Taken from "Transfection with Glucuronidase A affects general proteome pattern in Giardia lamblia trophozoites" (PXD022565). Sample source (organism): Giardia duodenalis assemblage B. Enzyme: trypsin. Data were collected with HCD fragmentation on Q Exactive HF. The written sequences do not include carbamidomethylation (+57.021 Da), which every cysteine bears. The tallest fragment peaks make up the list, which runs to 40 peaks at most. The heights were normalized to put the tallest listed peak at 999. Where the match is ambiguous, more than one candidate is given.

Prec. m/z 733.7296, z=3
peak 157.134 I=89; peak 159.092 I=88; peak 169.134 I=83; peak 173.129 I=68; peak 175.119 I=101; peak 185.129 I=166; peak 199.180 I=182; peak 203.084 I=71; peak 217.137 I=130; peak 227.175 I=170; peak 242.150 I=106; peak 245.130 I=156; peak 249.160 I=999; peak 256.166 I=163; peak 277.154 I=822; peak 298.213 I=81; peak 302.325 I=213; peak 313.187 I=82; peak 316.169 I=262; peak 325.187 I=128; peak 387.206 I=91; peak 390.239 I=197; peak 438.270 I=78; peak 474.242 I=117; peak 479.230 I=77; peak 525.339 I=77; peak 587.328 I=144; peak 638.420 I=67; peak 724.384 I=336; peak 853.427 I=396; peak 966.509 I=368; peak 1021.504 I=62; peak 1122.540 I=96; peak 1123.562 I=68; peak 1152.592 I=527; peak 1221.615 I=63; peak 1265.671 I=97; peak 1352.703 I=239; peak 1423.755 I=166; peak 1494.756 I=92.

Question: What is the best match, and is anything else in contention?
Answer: LYLMALAASIWLEHLNNAR - very strong

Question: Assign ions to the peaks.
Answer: 157.134 = int AL-28 | 159.092 = W immonium | 175.119 = y1 | 185.129 = int AL | 203.084 = int MA | 217.137 = int LM-28 | 245.130 = int LM | 249.160 = a2 | 256.166 = int ALA | 277.154 = b2 | 316.169 = int LMA | 387.206 = int MALA | 390.239 = b3 | 474.242 = y4 | 479.230 = int YLMA | 587.328 = y5 | 724.384 = y6 | 853.427 = y7 | 966.509 = y8 | 1152.592 = y9 | 1265.671 = y10 | 1352.703 = y11 | 1423.755 = y12

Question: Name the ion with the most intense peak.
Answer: The ion a2 accounts for m/z 249.160: the first 2 residues (LY), charge 1+, minus CO.